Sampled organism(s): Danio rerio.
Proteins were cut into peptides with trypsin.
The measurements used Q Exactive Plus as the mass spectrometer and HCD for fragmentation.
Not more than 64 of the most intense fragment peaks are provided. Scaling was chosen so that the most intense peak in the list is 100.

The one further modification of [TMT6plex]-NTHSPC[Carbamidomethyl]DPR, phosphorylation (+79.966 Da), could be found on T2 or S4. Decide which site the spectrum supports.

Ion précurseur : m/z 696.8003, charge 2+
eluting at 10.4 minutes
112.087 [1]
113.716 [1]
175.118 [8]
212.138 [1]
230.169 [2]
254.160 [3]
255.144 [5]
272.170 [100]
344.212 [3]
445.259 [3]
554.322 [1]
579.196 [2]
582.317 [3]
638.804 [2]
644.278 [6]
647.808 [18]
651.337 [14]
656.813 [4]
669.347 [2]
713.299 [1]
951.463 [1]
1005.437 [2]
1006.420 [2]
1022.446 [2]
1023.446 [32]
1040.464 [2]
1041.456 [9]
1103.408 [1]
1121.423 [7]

S4 fits b(2) at 445.259 and b(3) at 582.317; the alternative, T2, fails to. The site of modification is S4; the peptide is [TMT6plex]-NTHS[Phospho]PC[Carbamidomethyl]DPR.

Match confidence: secure
Ion assignments: 272.17: y(2), 1023.45: b(7)-H3PO4, 647.81: prec-H3PO4++, 651.34: b(4)-H3PO4, 175.12: y(1), 1121.42: b(7), 644.28: y(5), 255.14: y(2)-NH3, 445.26: b(2), 254.16: y(2)-H2O, 344.21: b(1), 582.32: b(3), 230.17: whole tag, 112.09: Imm-R-NH3, 554.32: a(3), 1103.41: b(7)-H2O, 713.30: y(6)-H3PO4